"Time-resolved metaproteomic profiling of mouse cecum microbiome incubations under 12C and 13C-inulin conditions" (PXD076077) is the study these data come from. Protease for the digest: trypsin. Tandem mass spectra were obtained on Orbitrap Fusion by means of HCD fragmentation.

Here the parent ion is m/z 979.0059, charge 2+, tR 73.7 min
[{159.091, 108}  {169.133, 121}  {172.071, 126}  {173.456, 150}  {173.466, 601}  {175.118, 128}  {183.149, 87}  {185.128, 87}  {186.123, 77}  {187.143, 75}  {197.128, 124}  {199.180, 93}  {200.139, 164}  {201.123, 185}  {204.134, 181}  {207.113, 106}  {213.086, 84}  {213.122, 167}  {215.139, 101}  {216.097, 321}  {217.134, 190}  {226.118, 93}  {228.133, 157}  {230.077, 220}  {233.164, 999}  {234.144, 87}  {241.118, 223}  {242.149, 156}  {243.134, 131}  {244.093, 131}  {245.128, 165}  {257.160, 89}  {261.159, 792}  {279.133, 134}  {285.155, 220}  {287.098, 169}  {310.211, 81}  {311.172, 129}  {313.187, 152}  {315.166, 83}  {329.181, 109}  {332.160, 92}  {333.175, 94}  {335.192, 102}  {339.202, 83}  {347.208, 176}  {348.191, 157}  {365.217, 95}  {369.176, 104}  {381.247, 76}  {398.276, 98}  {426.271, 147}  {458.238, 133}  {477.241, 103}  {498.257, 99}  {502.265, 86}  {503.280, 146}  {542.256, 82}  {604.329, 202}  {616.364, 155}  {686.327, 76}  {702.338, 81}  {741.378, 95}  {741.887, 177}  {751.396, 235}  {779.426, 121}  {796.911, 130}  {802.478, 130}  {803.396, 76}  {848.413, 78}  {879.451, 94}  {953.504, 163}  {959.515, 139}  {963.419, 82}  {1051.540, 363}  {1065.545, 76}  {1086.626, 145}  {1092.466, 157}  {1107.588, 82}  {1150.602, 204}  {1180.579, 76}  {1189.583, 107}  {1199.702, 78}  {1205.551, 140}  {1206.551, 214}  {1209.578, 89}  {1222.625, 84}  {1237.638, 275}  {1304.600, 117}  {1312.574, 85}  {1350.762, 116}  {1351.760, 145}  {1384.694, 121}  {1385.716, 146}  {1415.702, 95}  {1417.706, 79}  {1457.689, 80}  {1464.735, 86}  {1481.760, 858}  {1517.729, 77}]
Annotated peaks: 186.123 [y2-H2O]; 204.134 [y2]; 233.164 [a2]; 261.159 [b2]; 311.172 [int. LSQ-H2O]; 315.166 [y3-H2O]; 329.181 [int. LSQ]; 332.160 [int. PFS]; 333.175 [y3]; 348.191 [b3]; 458.238 [b4-H2O]; 502.265 [int. PFSVA]; 503.280 [y5]; 604.329 [y6]; 741.378 [y14++]; 751.396 [y7]; 879.451 [y8]; 1051.540 [y10]; 1150.602 [y11]; 1189.583 [b11-NH3]; 1237.638 [y12]; 1384.694 [y13]; 1464.735 [y14-NH3]; 1481.760 [y14]
Peptide candidates:
#1 FLSQPFSVATQFTGLEGK: very high, 99%
Modifications: none; Calculated monoisotopic mass: 1955.9993 Da; Precursor mass error: -1.0 ppm; Bonds covered: 13 of 17; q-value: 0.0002; Precursor neutral mass: 1955.997 Da; Stretches of unproven order: F1-L2, A9-T10, G14-L15, G17-K18